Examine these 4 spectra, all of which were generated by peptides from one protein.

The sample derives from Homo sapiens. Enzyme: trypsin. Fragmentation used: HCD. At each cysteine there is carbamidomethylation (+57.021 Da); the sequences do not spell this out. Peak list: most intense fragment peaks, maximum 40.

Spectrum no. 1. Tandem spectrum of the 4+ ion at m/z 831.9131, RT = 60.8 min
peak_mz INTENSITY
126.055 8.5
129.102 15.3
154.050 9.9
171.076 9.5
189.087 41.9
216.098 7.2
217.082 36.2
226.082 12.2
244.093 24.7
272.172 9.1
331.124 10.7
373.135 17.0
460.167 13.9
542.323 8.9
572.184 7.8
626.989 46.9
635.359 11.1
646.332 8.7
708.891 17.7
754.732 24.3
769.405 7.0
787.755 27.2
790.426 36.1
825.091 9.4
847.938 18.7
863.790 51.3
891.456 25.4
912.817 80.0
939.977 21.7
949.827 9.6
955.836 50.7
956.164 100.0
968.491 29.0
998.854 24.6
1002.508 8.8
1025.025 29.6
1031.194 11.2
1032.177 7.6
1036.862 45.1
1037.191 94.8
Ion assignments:
m/z 189.087: a2
m/z 216.098: EN-CO internal
m/z 217.082: b2
m/z 226.082: EN-H2O internal
m/z 244.093: EN internal
m/z 272.172: y2
m/z 331.124: b3
m/z 373.135: ENE internal
m/z 460.167: b4
m/z 542.323: y4
m/z 572.184: b5-NH3
m/z 626.989: y16+++
m/z 635.359: y11++
m/z 708.891: y12++
m/z 754.732: y20+++
m/z 769.405: y6-NH3
m/z 787.755: y21+++
m/z 790.426: y13++
m/z 847.938: y14++
m/z 863.790: y23+++
m/z 891.456: y15++
m/z 912.817: y24+++
m/z 939.977: y16++
m/z 955.836: y25+++
m/z 956.164: y25+++ M+1
m/z 968.491: y17++
m/z 998.854: y26+++
m/z 1025.025: y18++
m/z 1036.862: y27+++
m/z 1037.191: y27+++ M+1
Candidate sequences:
1. SENEEFVEVGRLGPSDYFGEIALLMNRPR 99%

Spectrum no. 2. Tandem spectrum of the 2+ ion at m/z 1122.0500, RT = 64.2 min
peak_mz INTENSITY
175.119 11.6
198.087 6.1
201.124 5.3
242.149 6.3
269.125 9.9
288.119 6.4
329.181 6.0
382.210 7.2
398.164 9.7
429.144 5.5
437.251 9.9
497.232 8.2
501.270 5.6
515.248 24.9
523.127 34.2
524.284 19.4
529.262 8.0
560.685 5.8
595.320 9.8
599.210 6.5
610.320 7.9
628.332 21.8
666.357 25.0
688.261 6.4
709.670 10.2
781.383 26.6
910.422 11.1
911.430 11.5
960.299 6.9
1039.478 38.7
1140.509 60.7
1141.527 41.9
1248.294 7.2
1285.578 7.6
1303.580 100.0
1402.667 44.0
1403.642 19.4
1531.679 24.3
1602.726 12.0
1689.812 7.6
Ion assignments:
m/z 175.119: y1
m/z 201.124: IS internal
m/z 242.149: GAI internal
m/z 288.119: SAE internal
m/z 329.181: GAIS internal
m/z 437.251: y3
m/z 524.284: y4
m/z 595.320: y5
m/z 666.357: y6
m/z 781.383: y7
m/z 910.422: y8
m/z 911.430: y8 M+1
m/z 1039.478: y9
m/z 1140.509: y10
m/z 1285.578: y11-H2O
m/z 1303.580: y11
m/z 1531.679: y13
m/z 1602.726: y14
Candidate sequences:
1. RRGAISAEVYTEEDAASYVR 90%

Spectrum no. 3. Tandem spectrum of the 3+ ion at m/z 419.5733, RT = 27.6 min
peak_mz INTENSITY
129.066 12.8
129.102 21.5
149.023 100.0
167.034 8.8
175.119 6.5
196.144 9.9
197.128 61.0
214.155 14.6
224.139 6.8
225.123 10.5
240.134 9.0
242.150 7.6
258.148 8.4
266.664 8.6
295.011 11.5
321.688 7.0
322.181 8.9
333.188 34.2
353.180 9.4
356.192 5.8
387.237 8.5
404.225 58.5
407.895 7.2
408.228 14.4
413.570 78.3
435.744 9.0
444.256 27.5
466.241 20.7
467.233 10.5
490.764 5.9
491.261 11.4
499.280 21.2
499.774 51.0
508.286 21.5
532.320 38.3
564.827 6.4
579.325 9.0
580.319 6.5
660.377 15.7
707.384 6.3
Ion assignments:
m/z 129.066: AG internal
m/z 175.119: y1
m/z 214.155: a2
m/z 224.139: b2-H2O
m/z 225.123: b2-NH3
m/z 242.150: b2
m/z 258.148: y5-NH3++
m/z 266.664: y5++
m/z 321.688: y6-H2O++
m/z 322.181: y6-NH3++
m/z 333.188: y3
m/z 353.180: b3-NH3
m/z 356.192: IQN internal
m/z 387.237: y7++
m/z 404.225: y4
m/z 413.570: precursor-H2O+++
m/z 435.744: y8-NH3++
m/z 444.256: y8++
m/z 466.241: b4-H2O
m/z 499.280: y9-H2O++
m/z 499.774: y9-NH3++
m/z 508.286: y9++
m/z 532.320: y5
m/z 564.827: y10++
m/z 579.325: b5-H2O
m/z 660.377: y6
m/z 707.384: b6-H2O
Candidate sequences:
1. QIQNLQKAGTR 99%

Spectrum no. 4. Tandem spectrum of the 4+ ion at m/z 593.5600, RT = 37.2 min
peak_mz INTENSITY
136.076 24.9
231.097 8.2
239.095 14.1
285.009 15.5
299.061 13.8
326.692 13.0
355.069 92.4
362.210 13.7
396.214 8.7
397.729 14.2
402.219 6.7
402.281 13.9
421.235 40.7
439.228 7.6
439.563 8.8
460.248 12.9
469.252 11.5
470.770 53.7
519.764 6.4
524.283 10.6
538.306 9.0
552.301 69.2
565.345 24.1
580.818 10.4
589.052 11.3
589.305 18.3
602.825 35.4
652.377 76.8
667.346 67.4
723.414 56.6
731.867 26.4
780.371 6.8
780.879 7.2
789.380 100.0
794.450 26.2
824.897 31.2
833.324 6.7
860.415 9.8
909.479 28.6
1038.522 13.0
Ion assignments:
m/z 136.076: immonium Y
m/z 231.097: TE internal
m/z 326.692: y5++
m/z 362.210: y6++
m/z 397.729: y7++
m/z 402.219: b11+++
m/z 402.281: y3
m/z 421.235: b8++
m/z 470.770: b9++
m/z 519.764: y9++
m/z 552.301: b10++
m/z 565.345: y4
m/z 589.052: precursor-H2O++++
m/z 589.305: precursor-H2O++++ M+1
m/z 602.825: b11++
m/z 652.377: y5
m/z 667.346: b12++
m/z 723.414: y6
m/z 731.867: b13++
m/z 780.371: b14-H2O++
m/z 780.879: b14-H2O++ M+1
m/z 789.380: b14++
m/z 794.450: y7
m/z 824.897: b15++
m/z 860.415: b16++
m/z 909.479: y8
m/z 1038.522: y9
Candidate sequences:
1. RRGAISAEVYTEEDAASYVRK 90%

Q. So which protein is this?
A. cAMP-dependent protein kinase type I-alpha regulatory subunit (PRKAR1A, P10644).

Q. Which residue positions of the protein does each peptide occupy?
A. QIQNLQKAGTR (64-74), RRGAISAEVYTEEDAASYVR (96-115), RRGAISAEVYTEEDAASYVRK (96-116), SENEEFVEVGRLGPSDYFGEIALLMNRPR (307-335).

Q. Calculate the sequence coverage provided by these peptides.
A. The coverage comes to 61 of 381 residues, or 16%.